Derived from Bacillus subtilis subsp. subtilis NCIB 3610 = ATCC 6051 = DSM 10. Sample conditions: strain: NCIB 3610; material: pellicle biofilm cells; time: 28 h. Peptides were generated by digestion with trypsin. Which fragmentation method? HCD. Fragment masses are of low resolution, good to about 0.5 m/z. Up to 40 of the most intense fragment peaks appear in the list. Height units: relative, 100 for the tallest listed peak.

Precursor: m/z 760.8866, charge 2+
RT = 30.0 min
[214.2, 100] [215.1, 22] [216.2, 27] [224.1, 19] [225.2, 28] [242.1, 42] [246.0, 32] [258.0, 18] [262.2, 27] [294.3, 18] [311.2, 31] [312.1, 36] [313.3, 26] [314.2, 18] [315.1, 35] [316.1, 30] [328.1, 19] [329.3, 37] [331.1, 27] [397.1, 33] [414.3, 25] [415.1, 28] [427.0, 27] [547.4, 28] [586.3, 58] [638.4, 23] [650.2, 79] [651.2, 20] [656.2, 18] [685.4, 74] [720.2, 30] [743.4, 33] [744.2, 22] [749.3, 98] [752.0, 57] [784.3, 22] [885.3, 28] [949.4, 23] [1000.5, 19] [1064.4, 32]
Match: QLSQDTVVGGM(ox)EIK [high]
Modifications: oxidation on M11 | Elemental formula: C63H109N17O24S | Backbone bonds with an ion: 6 of 13 | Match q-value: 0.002 | Source protein: Pulcherriminic acid synthase (cypX, O34926) | Species: Bacillus subtilis | Residues whose order the peaks leave open: Q1-L2, T6-V7, G9-K14
Ion assignments: a2 (214.2), b2-H2O (224.1), b2-NH3 (225.2), b2 (242.1), b3-NH3 (312.1), b3 (329.3), y6 (650.2), y6+i (651.2), b6-NH3 (656.2), y7 (749.3), p-H2O^2 (752.0), y9 (949.4), y10 (1064.4)